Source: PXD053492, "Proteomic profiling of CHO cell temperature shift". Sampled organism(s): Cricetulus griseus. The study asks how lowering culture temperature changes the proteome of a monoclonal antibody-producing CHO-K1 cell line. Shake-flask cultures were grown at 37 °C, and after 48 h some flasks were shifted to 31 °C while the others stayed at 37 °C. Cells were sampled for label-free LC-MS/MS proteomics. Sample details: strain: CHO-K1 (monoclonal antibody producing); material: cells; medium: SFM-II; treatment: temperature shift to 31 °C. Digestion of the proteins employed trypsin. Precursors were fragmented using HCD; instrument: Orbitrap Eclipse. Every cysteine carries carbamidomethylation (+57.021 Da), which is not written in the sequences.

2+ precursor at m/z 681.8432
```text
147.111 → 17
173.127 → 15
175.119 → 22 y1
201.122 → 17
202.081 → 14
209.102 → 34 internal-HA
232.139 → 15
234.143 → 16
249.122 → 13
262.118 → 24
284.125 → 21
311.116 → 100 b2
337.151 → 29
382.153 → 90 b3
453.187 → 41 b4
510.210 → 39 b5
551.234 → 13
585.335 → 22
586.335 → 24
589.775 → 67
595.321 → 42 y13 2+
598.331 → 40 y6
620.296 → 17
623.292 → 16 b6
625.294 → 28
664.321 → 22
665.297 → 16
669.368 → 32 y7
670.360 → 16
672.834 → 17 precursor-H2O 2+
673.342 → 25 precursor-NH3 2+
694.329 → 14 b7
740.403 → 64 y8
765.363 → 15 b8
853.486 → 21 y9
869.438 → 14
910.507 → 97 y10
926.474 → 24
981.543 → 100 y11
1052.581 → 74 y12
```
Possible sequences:
1. (+42.01)-MHAAGLAAPAGTPR 90%
Mods: acetylation on the N-terminus
Elemental formula: C58H95N19O17S
Precursor error: -11.4 ppm
Observed mass: 1361.672 Da